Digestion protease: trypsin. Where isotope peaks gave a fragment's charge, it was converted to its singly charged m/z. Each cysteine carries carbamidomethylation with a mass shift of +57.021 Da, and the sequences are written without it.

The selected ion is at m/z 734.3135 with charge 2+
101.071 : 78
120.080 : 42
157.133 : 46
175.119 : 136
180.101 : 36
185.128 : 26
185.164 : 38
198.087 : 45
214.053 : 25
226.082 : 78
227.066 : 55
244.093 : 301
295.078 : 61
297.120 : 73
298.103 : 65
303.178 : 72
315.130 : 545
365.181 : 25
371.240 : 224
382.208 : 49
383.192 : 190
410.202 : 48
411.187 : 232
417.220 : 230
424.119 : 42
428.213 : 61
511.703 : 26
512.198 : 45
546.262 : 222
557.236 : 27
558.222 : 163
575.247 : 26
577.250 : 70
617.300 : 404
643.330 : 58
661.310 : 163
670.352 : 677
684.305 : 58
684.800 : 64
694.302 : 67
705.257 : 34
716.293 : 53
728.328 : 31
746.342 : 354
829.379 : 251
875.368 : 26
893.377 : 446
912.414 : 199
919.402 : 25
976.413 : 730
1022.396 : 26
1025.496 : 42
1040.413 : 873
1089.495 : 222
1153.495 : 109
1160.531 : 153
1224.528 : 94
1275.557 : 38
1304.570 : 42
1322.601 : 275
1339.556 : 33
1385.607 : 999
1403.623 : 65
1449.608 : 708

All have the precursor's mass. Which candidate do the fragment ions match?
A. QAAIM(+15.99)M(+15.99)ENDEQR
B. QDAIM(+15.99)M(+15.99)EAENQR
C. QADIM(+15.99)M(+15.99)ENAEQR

B fits best. Match counts for b and y ions: 3 for A, 16 for B and 12 for C.

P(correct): 99%
Annotated peaks:
175.12: y1
303.18: y2
417.22: y3
546.26: y4
617.30: y5
746.34: y6
893.38: y7
1040.41: y8
1153.50: y9
577.25: y9²⁺
1224.53: y10
1339.56: y11
244.09: b2
315.13: b3
428.21: b4
575.25: b5
728.33: y6-H2O
829.38: y7-CH4SO
875.37: y7-H2O
976.41: y8-CH4SO
1022.40: y8-H2O
511.70: y8-H2O²⁺
512.20: y8-NH3²⁺
1089.50: y9-CH4SO
1160.53: y10-CH4SO
1275.56: y11-CH4SO
226.08: b2-H2O
227.07: b2-NH3
297.12: b3-H2O
298.10: b3-NH3
410.20: b4-H2O
411.19: b4-NH3
557.24: b5-H2O
558.22: b5-NH3
705.26: b6-NH3
101.07: a1
157.13: int. AI-CO
185.13: int. AI
295.08: int. M(+15.99)M(+15.99)
424.12: int. M(+15.99)M(+15.99)E